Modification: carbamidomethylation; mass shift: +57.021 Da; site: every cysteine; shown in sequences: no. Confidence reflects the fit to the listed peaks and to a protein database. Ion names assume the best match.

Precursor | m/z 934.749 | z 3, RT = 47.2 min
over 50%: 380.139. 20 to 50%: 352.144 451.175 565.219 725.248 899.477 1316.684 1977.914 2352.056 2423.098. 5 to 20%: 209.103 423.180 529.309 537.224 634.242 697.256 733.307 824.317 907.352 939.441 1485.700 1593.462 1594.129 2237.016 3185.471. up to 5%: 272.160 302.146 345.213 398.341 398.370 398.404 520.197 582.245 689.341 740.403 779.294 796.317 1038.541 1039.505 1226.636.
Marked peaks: 529.309 y5; 689.341 y6; 899.477 y8; 1316.684 y11; 939.441 y16(2+); 1039.505 y18(2+); 2352.056 y20; 2423.098 y21; 380.139 b3; 451.175 b4; 565.219 b5; 725.248 b6; 824.317 b7; 302.146 y3-NH3; 1038.541 y9-NH3; 907.352 b8-H2O; 352.144 a3; 423.180 a4; 537.224 a5; 697.256 a6; 796.317 a7; 209.103 HA internal
Putative peptide: (pyro)-QMHANCVTCGQTDNFRPICPIGSR (strong)
Calculated mass: 2801.2254 Da
Bonds covered: 10 of 23
Organism: Schistosoma mansoni

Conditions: Sample organism: Schistosoma mansoni. Experimental condition: material: esophageal fragment; time: adult, 45 days after mouse infection. enzyme=trypsin.